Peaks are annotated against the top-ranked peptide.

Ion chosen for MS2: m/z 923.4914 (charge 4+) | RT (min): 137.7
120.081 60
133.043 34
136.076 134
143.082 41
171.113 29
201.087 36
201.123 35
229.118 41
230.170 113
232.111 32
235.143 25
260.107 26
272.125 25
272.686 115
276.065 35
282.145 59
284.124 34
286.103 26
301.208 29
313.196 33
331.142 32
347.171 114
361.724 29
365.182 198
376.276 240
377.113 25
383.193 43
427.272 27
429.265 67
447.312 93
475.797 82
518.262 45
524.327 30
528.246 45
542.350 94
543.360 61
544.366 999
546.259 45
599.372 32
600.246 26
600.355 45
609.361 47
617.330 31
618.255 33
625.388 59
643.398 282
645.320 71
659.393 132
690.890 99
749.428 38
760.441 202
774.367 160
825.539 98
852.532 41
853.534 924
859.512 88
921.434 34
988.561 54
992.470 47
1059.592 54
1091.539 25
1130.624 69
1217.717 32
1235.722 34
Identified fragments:
376.276 → y1 +K(+229.16)
447.312 → y2 +A
544.366 → y3 +P
272.686 → y3²⁺
659.393 → y4 +D
760.441 → y5 +T
859.512 → y6 +V
1059.592 → y8 +AE
1130.624 → y9 +A
301.208 → b1 +(+229.16)-A
429.265 → b2 +Q
542.350 → b3 +L
643.398 → b4 +T
853.534 → b6 +PL
1235.722 → b10
625.388 → b4-H2O
1217.717 → b10-H2O
825.539 → a6
143.082 → internal AA
171.113 → internal AV
201.087 → internal AE
201.123 → internal VT
229.118 → internal VE
232.111 → internal C(+57.02)V-CO
260.107 → internal C(+57.02)V
272.125 → internal AAE
276.065 → internal DC(+57.02)
282.145 → internal PPS
284.124 → internal DPA
331.142 → internal C(+57.02)VA
377.113 → internal TDC(+57.02)
383.193 → internal PPST
546.259 → internal PPSTY
645.320 → internal PPSTYV
120.081 → immonium F
133.043 → immonium C(cam)
136.076 → immonium Y
230.170 → cleaved tag
Assignment: (+229.16)-AQLTPLPPSTYVEFAVAATDC(+57.02)VAAEVTDPAK(+229.16)
ID confidence: high
Chemical formula: C160[13C]8H266N36[15N]2O52S; Precursor mass error: +2.6 ppm; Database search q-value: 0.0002; Protein: Alpha-2-HS-glycoprotein (AHSG, A0A8C0P2U0); Precursor neutral mass: 3689.936 Da

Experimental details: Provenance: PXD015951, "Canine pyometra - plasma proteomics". Sample: Canis lupus familiaris. Sample conditions: material: blood plasma. Peptides were generated by digestion with trypsin. Source instrument: Q Exactive Plus.